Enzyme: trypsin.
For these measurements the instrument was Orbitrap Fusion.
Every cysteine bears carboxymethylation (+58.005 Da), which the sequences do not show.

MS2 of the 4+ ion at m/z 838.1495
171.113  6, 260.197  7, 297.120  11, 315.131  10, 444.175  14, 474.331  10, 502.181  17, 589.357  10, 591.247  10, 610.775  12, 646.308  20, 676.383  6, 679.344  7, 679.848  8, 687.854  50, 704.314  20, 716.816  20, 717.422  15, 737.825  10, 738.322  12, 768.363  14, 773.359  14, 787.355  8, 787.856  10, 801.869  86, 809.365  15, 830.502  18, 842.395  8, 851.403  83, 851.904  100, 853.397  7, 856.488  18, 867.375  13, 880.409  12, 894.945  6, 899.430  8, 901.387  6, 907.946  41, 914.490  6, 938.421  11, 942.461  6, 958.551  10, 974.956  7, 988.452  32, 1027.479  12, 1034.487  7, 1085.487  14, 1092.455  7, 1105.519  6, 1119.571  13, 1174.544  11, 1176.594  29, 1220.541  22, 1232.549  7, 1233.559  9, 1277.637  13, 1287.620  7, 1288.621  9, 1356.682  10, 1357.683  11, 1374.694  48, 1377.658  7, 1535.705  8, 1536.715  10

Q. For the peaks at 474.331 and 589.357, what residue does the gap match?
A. The separation is 115.026, consistent with aspartate (D) at residue mass 115.027.

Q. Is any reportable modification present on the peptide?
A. No, nothing to report.

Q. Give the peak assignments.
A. b(17)^2 iso1 851.90 | b(16)^2 801.87 | b(17)^2 851.40 | y(12)^2 687.85 | y(12) 1374.69 | b(18)^2 907.95 | b(19)^2 988.45 | y(10) 1176.59 | b(12) 1220.54 | b(14)^2 716.82 | y(7) 830.50 | y(6) 717.42 | b(15)^2 773.36 | y(13)^2 768.36 | y(11) 1277.64 | y(9) 1119.57 | b(12)^2 610.78 | y(12)-NH3 1357.68 | y(5) 589.36 | y(8) 958.55 | b(29)-H2O^2 1536.72 | y(12)-H2O 1356.68 | y(4) 474.33 | y(13) 1535.71 | b(17)-H2O^2 842.40 | y(12)-NH3^2 iso1 679.85 | b(18)-NH3^2 899.43 | b(10) 1034.49 | y(12)-NH3^2 679.34 | y(2) 260.20 | b(11) 1105.52 | internal LG 171.11

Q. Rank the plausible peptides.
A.
1. KPPDAGGCLHADPDLGVLCPTGCQLQDTLLK | 0.99

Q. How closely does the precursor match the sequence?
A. Error in ppm: +0.4 (calculated m/z 838.1492).

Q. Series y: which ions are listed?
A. y2, y4, y5, y6, y7, y8, y9, y10, y11, y12 and y13.